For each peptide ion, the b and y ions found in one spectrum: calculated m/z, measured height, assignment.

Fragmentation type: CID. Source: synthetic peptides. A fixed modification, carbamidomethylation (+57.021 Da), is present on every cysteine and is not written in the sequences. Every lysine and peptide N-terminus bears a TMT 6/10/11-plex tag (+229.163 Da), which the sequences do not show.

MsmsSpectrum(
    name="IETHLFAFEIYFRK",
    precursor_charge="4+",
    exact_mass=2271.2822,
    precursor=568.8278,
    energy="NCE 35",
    mz=[343.254, 355.705, 376.276, 412.247, 421.758, 472.297, 478.300, 485.782, 521.300, 542.821, 573.345, 594.834, 601.005, 616.355, 651.874, 659.356, 710.403, 725.408, 781.950, 823.488],
    h=[20, 340, 20, 200, 10, 210, 120, 90, 80, 30, 70, 20, 300, 200, 460, 70, 130, 1000, 390, 10],
    annotation=["b1", "b4^2+", "y1", "b5^2+", "y4^2+", "b2", "y5^2+", "b6^2+", "b7^2+", "y6^2+", "b3", "b8^2+", "y12^3+", "y7^2+", "y8^2+", "b9^2+", "b4", "y9^2+", "y10^2+", "b5"]
)

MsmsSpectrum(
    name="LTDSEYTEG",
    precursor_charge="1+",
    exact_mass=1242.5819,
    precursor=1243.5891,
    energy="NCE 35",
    mz=[444.302, 559.329, 646.361, 685.268, 775.404, 938.467, 1039.515, 1168.557],
    h=[90, 690, 140, 10, 720, 680, 410, 1000],
    annotation=["b2", "b3", "b4", "y6", "b5", "b6", "b7", "b8"]
)

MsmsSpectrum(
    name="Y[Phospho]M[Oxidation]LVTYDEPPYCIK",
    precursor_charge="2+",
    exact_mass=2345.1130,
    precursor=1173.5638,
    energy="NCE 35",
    mz=[376.276, 473.200, 489.360, 620.235, 649.390, 733.319, 757.874, 807.408, 812.454, 832.388, 909.507, 933.435, 1006.559, 1096.499, 1135.602, 1211.526, 1250.629, 1340.568, 1413.692, 1437.621, 1514.740, 1613.808, 1697.737, 1726.892, 1857.768, 1873.928, 1970.852],
    h=[80, 60, 40, 20, 90, 50, 380, 30, 40, 220, 130, 40, 1000, 50, 580, 530, 150, 530, 150, 20, 260, 60, 20, 20, 20, 20, 40],
    annotation=["y1", "b1", "y2", "b2", "y3", "b3", "y10^2+", "y11^2+", "y4", "b4", "y5", "b5", "y6", "b6", "y7", "b7", "y8", "b8", "y9", "b9", "y10", "y11", "b11", "y12", "b12", "y13", "b13"]
)

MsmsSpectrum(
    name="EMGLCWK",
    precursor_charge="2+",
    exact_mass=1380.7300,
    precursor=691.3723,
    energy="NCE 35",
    mz=[359.213, 376.276, 446.749, 490.253, 547.275, 562.355, 660.359, 722.386, 820.389, 835.470, 892.491, 1006.469, 1023.532],
    h=[920, 650, 20, 480, 510, 800, 700, 930, 540, 260, 940, 280, 1000],
    annotation=["b1", "y1", "y5^2+", "b2", "b3", "y2", "b4", "y3", "b5", "y4", "y5", "b6", "y6"]
)

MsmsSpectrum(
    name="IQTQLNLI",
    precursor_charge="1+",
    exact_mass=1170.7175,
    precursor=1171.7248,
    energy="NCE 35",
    mz=[343.254, 471.313, 572.361, 700.419, 701.419, 813.503, 829.478, 927.546, 1040.630],
    h=[20, 110, 90, 380, 20, 400, 20, 720, 1000],
    annotation=["b1", "b2", "b3", "b4", "y6", "b5", "y7", "b6", "b7"]
)

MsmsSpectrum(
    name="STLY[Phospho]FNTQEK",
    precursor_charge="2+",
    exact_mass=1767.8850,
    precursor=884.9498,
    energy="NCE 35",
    mz=[317.202, 376.276, 418.250, 498.272, 505.318, 531.334, 633.377, 676.328, 726.852, 734.425, 774.364, 848.468, 921.432, 995.536, 1035.475, 1136.523, 1238.566, 1264.581, 1351.650, 1393.624, 1452.697],
    h=[330, 1000, 310, 20, 530, 370, 480, 70, 50, 480, 430, 690, 280, 780, 350, 80, 530, 210, 390, 700, 450],
    annotation=["b1", "y1", "b2", "y6^2+", "y2", "b3", "y3", "y8^2+", "y9^2+", "y4", "b4", "y5", "b5", "y6", "b6", "b7", "y7", "b8", "y8", "b9", "y9"]
)

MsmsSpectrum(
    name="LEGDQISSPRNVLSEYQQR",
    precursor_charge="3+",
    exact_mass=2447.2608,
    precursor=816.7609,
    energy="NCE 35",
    mz=[343.254, 472.297, 529.318, 594.299, 644.345, 656.857, 695.365, 713.878, 723.342, 738.881, 763.412, 772.404, 782.397, 810.374, 819.954, 838.939, 863.470, 885.488, 902.969, 923.458, 927.992, 960.482, 972.520, 988.993, 1009.523, 1022.527, 1053.514, 1059.552, 1073.552, 1136.569, 1137.582],
    h=[50, 90, 20, 250, 520, 50, 70, 70, 40, 40, 60, 150, 40, 20, 20, 20, 70, 140, 1000, 150, 440, 30, 60, 250, 120, 60, 220, 90, 160, 130, 210],
    annotation=["b1", "b2", "b3", "y4", "b4", "b10^2+", "y11^2+", "b11^2+", "y5", "y12^2+", "b12^2+", "b5", "y13^2+", "y6", "b13^2+", "y14^2+", "b14^2+", "b6", "y15^2+", "y7", "b15^2+", "y16^2+", "b7", "y17^2+", "b16^2+", "y8", "y18^2+", "b8", "b17^2+", "y9", "b18^2+"]
)